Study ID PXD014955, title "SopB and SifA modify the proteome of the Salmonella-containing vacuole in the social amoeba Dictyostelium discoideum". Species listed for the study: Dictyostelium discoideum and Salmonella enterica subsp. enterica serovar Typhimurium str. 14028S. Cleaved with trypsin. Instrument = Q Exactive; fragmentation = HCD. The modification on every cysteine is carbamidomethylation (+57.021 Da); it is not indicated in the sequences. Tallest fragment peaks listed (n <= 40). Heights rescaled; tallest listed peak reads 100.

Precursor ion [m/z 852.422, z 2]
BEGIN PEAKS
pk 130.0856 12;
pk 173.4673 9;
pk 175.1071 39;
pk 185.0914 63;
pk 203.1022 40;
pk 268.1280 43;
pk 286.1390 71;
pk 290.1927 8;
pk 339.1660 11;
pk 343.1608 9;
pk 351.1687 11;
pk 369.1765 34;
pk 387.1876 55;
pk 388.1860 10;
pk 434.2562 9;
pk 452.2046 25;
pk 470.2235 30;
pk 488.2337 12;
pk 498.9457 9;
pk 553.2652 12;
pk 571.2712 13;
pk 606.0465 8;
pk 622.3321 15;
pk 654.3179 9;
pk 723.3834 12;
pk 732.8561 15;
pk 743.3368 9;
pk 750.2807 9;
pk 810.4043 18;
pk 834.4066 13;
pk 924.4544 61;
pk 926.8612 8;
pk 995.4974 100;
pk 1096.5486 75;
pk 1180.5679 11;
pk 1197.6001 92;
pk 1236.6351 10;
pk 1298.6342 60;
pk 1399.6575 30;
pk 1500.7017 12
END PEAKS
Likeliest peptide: TTTTTTTANSTSTSSIK isolated at M+1
Estimated probability: 0.99
Modified residues: none
Calculated mass: 1701.8269 Da
Matched intensity: 72%
Species: Dictyostelium discoideum
Order not fixed by the main ion series: S12-T13, S14-K17
What each peak is: 130.0856: y1-NH3 | 175.1071: a2 | 185.0914: b2-H2O | 203.1022: b2 | 286.1390: b3-H2O | 387.1876: b4-H2O | 434.2562: y4 | 488.2337: b5-H2O | 622.3321: y6 | 723.3834: y7 | 810.4043: y8 | 924.4544: y9 | 995.4974: y10 | 1096.5486: y11 | 1180.5679: y12-NH3 | 1197.6001: y12 | 1298.6342: y13 | 1399.6575: y14 | 1500.7017: y15